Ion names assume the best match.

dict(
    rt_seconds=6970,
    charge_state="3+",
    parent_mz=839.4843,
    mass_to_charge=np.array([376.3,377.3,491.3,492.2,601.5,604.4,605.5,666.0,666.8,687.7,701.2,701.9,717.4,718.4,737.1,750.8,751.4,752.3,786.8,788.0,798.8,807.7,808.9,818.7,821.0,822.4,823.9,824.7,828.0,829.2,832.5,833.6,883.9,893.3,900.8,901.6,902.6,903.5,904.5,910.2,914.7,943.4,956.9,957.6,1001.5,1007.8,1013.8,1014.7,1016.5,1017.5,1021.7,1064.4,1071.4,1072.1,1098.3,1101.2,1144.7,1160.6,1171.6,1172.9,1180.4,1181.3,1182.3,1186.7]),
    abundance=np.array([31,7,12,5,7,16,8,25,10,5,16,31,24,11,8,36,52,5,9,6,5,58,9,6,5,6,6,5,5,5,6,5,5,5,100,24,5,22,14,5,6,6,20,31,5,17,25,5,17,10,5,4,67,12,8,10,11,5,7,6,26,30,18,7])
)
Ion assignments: 376.3 [y1]; 491.3 [y2]; 604.4 [y3]; 717.4 [y4]; 832.5 [y5]; 903.5 [y6]; 1016.5 [y7]; 1186.7 [y9]; 1007.8 [y13++]; 1072.1 [y14++]; 601.5 [b6++]; 666.0 [b7++]; 701.9 [b8++]; 751.4 [b9++]; 807.7 [b10++]; 900.8 [b12++]; 956.9 [b13++]; 1013.8 [b14++]; 1071.4 [b15++]; 377.3 [y1 iso1]; 492.2 [y2 iso1]; 605.5 [y3 iso1]; 718.4 [y4 iso1]; 904.5 [y6 iso1]; 1017.5 [y7 iso1]
Likeliest peptide: (+229.16)-SGELK(+229.16)C(+125.05)EAVIADILDK(+229.16)
ID confidence: 99%
Formula: C103[13C]12H193N22[15N]3O34S
Precursor error: +5.3 ppm
Bond coverage: 12 of 15
From protein: Peroxisomal multifunctional enzyme type 2 (Hsd17b4, P51660)
Order taken from the database: S1-G2, L4-C6

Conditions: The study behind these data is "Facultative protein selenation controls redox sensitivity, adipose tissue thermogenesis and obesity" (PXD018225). The origin of the sample is Mus musculus. Digestion: trypsin. Fragmentation by CID; spectra measured on LTQ Orbitrap Velos. Expect fragment mass errors of up to 0.5 m/z.